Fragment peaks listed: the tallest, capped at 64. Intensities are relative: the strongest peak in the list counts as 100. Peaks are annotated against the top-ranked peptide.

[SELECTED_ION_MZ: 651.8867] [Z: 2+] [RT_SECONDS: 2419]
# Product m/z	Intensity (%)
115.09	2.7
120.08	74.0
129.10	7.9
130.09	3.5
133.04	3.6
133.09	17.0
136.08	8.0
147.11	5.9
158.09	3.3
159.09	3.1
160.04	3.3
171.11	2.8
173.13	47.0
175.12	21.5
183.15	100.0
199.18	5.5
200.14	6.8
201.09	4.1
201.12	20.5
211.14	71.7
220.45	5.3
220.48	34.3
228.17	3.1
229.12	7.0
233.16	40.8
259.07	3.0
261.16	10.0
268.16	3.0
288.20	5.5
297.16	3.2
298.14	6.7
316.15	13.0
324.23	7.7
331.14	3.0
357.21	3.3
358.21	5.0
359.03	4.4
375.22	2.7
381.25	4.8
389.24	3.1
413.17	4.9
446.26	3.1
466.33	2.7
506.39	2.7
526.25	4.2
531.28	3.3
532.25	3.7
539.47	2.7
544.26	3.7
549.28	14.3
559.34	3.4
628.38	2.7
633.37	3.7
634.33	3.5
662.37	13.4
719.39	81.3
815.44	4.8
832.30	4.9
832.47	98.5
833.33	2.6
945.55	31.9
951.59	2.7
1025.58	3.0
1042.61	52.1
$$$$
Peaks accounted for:
175.12 y1
288.20 y2
549.28 y4
662.37 y5
719.39 y6
832.47 y7
945.55 y8
1042.61 y9
261.16 b2
358.21 b3
158.09 y1-NH3
532.25 y4-NH3
815.44 y7-NH3
1025.58 y9-NH3
233.16 a2
171.11 LG internal
183.15 LP-CO internal
211.14 LP internal
324.23 LPL internal
381.25 PLLG internal
120.08 immonium F
133.04 immonium C(cam)
Proposed peptide: FLPLLGLC[+57.0215]TLR (confident, 99%)
Formula: C61H103N15O14S | Calculated mass: 1301.7530 Da | Error: +4.5 ppm | Explained intensity: 70% | Backbone bonds with an ion: 8 of 10 | Taxon: Plasmodium falciparum | Neutral mass: 1301.759 Da | Stretches of unproven order: F1-L2, C8-T9

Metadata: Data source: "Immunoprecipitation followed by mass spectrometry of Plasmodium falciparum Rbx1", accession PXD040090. Species of origin: Plasmodium falciparum 3D7. Sample conditions: genotype: episomal PfRbx1-myc expression; treatment: Myc-Trap immunoprecipitation; extract: anti-Myc immunoprecipitate eluate. The digesting enzyme was trypsin. Instrument = Q Exactive HF; fragmentation = HCD.